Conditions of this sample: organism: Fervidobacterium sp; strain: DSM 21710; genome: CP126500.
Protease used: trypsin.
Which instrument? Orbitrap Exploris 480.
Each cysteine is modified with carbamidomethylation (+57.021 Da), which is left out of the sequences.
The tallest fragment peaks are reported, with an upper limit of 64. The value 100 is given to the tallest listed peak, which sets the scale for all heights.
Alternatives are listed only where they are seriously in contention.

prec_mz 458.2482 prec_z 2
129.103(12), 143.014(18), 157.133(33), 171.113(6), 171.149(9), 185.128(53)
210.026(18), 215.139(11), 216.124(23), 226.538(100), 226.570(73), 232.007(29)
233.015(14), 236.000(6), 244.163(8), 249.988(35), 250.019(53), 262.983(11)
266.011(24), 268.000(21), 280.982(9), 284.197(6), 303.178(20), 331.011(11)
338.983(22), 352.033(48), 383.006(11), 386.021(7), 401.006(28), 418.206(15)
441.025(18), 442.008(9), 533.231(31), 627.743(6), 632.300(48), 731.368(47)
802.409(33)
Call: IAVVDDAGR, probability 0.99
Elemental formula: C38H66N12O14
Theoretical neutral mass: 914.4821 Da
Intensity explained: 31%
Backbone bonds with an ion: 6 of 8
Neutral mass: 914.482 Da
Stretches of unproven order: A7-R9
Peak assignments: 157.133 a2, 185.128 b2, 284.197 b3, 303.178 y3, 418.206 y4, 533.231 y5, 632.300 y6, 731.368 y7, 802.409 y8